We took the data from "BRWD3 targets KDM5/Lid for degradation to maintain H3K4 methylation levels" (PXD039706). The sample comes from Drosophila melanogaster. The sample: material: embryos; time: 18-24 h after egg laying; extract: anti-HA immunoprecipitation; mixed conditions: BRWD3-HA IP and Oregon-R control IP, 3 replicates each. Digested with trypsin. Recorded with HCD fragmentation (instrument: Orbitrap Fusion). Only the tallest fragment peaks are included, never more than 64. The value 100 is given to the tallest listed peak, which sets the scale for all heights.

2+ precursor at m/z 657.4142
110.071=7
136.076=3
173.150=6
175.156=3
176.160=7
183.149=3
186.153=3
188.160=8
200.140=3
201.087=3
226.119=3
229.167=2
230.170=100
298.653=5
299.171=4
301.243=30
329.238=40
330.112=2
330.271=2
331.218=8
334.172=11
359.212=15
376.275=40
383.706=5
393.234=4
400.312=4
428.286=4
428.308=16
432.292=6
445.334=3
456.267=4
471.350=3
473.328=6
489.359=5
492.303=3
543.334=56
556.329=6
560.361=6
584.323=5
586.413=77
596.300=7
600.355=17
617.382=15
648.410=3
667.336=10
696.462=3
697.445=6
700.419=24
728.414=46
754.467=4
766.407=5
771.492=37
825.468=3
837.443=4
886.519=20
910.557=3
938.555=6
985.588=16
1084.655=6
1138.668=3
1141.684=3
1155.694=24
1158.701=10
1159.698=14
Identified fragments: tag ion 230.170 | y3 586.413 | b3 543.334 | b5 728.414 | y1 376.275 | b1 329.238 | y5 771.492 | a1 301.243 | a5 700.419 | y6 886.519 | b4 600.355 | b2 428.308 | y7 985.588 | y4-NH3 697.445 | b7 938.555 | y2 489.359 | a2 400.312 | y5-NH3 754.467 | int(QP) 226.119 | a7 910.557 | y4-H2O 696.462 | precursor-H2O^2 648.410 | y2-H2O 471.350 | b6 825.468
First choice: (+229.16)-VVDGQPLK(+229.16)
Probability correct: 0.99
Chemical formula: C54[13C]8H106N12[15N]2O16 | Theoretical neutral mass: 1312.8120 Da | Error: +1.4 ppm | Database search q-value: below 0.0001 | Protein match: RNA-binding protein lark (lark, Q94901) | Protein positions: 143-150 | Organism: Drosophila melanogaster | Neutral mass: 1312.814 Da | Residues the ladder does not order: none